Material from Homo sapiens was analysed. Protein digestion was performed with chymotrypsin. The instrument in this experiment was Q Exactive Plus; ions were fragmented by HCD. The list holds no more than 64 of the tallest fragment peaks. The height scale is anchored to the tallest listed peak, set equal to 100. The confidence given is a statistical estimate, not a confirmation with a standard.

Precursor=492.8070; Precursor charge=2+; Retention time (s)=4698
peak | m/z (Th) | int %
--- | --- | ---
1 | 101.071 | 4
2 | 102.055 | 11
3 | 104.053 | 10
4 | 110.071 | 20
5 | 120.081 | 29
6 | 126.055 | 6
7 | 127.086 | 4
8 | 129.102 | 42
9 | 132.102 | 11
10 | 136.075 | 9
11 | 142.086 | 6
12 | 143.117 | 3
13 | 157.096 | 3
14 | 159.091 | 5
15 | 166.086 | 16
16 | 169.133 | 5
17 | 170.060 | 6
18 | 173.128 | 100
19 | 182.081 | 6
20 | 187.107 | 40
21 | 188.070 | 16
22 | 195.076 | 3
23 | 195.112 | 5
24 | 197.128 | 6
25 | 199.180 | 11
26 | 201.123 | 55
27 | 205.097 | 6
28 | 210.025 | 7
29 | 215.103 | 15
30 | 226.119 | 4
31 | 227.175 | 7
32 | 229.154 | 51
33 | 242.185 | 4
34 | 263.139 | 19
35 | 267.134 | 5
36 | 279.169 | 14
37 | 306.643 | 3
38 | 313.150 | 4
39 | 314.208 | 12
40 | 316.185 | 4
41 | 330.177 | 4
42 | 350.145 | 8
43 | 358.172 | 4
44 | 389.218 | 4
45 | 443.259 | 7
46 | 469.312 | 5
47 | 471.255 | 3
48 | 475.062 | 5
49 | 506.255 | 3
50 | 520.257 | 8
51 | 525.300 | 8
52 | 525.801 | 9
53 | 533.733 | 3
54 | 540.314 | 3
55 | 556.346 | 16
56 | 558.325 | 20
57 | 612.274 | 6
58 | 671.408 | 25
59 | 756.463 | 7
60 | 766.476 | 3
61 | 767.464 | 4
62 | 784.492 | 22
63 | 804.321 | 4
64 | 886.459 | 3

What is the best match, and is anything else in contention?
SLLLKNSPL
Assignment confidence: near certain, 99%
Runners-up: n/a

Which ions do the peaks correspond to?
173.128 is a2; 201.123 is b2; 229.154 is y2; 671.408 is y6; 784.492 is y7; 558.325 is y5; 314.208 is b3; 199.180 is int. LL-28; 132.102 is y1; 756.463 is b7; 443.259 is int. LKNS; 227.175 is int. LL; 469.312 is int. LLKN; 330.177 is int. KNS; 242.185 is int. LK; 767.464 is y7-17; 316.185 is y3; 766.476 is y7-18; 540.314 is y5-18

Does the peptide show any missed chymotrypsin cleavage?
3 skipped, after L2, L3 and L4.